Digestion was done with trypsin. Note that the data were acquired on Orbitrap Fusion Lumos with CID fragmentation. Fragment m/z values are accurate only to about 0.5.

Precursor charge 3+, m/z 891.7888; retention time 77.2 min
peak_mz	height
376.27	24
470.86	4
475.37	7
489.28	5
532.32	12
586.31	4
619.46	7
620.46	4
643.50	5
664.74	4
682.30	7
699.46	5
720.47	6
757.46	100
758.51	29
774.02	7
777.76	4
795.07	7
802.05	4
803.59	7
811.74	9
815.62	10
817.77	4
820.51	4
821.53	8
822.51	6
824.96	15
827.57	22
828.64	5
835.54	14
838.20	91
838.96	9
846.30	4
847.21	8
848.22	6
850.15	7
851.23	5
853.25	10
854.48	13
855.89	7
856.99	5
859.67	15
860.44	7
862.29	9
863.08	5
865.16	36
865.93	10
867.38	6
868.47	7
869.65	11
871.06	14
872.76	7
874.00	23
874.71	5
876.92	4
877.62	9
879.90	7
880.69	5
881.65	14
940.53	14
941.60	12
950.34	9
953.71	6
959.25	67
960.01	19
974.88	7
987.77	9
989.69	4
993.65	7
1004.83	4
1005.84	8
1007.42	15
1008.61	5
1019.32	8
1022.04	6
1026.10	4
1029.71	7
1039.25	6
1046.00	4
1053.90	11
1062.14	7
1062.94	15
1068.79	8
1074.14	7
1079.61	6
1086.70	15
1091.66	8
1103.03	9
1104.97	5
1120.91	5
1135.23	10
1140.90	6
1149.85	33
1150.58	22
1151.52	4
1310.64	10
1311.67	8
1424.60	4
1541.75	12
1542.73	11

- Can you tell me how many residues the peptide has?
  Number of residues: 23.

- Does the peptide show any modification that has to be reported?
  Yes, it has a TMT 6/10/11-plex tag on the N-terminus, carbamidomethylation on C11 and a TMT 6/10/11-plex tag on K23.

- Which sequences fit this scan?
  [TMT6plex]-GEQGGVPPQAC[Carbamidomethyl]PSTAGETTSGVK[TMT6plex] - 99%

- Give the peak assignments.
  376.27 (y1+), 475.37 (y2+), 532.32 (y3+), 619.46 (y4+), 682.30 (y12++), 720.47 (y5+), 757.46 (b6+), 758.51 (b6+ isotope), 821.53 (y6+), 824.96 (b15-H2O++), 854.48 (b7+), 862.29 (b16++ or y15++), 959.25 (y17++), 1007.42 (y8+), 1079.61 (b9+), 1149.85 (b22++), 1150.58 (b10+), 1151.52 (b10+ isotope), 1310.64 (b11+), 1311.67 (b11+ isotope)

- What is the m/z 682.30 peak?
  m/z 682.30 is due to y12++, that is, the last 12 residues (PSTAGETTSGVK), charge 2+.

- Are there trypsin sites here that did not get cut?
  No site was missed.